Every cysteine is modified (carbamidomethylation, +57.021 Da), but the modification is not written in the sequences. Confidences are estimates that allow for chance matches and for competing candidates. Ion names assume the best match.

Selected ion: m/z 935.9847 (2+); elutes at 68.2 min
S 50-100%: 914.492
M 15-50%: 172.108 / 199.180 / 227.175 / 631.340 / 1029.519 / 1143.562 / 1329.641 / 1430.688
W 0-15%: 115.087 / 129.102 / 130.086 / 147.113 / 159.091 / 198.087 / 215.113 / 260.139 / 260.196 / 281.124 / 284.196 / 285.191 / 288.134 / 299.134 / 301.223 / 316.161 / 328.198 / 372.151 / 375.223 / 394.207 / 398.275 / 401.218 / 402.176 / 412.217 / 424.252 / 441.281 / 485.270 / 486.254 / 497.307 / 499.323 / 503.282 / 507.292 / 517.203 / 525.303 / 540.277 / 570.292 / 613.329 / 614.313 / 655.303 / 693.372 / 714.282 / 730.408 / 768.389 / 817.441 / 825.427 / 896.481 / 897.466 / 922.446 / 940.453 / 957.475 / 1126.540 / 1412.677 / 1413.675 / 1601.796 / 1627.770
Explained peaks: 147.113: y1+ +K, 260.196: y2+ +I, 375.223: y3+ +D, 503.282: y4+ +Q, 631.340: y5+ +Q, 730.408: y6+ +V, 817.441: y7+ +S, 914.492: y8+ +P, 1029.519: y9+ +D, 1143.562: y10+ +N, 1329.641: y11+ +W, 1430.688: y12+ +T, 227.175: b2+ +LI, 284.196: b3+ +G, 441.281: b4+ +R[+0.9840], 957.475: b8+, 129.102: y1-H2O+, 130.086: y1-NH3+, 485.270: y4-H2O+, 486.254: y4-NH3+, 613.329: y5-H2O+, 614.313: y5-NH3+, 896.481: y8-H2O+, 897.466: y8-NH3+, 1126.540: y10-NH3+, 1412.677: y12-H2O+, 1627.770: y14-NH3+, 424.252: b4-NH3+, 525.303: b5-NH3+, 825.427: b7-NH3+, 940.453: b8-NH3+, 199.180: a2+, 215.113: internal-GR[+0.9840], 260.139: internal-TW-CO, 288.134: internal-TW, 316.161: internal-GR[+0.9840]T, 328.198: internal-IGR[+0.9840], 372.151: internal-QQD, 402.176: internal-TWN, 412.217: internal-PSVQ, 517.203: internal-TWND, 540.277: internal-PSVQQ, 655.303: internal-PSVQQD, 159.091: imm(W), 1413.675: y12-H2O+ isotope
Call: LIGR[+0.9840]TWNDPSVQQDIK
Est. probability: 0.99
Mods: citrullination on R4
Molecular formula: C82H131N23O27
Calculated mass: 1869.9585 Da
Bond coverage: 14 of 15
Species: Homo sapiens
Measured neutral mass: 1869.955 Da
Order taken from the database: none

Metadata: The sample is from Homo sapiens. The sample: material: saliva; clinical group: healthy; fraction: 7. Digest: trypsin. The data were collected using HCD fragmentation.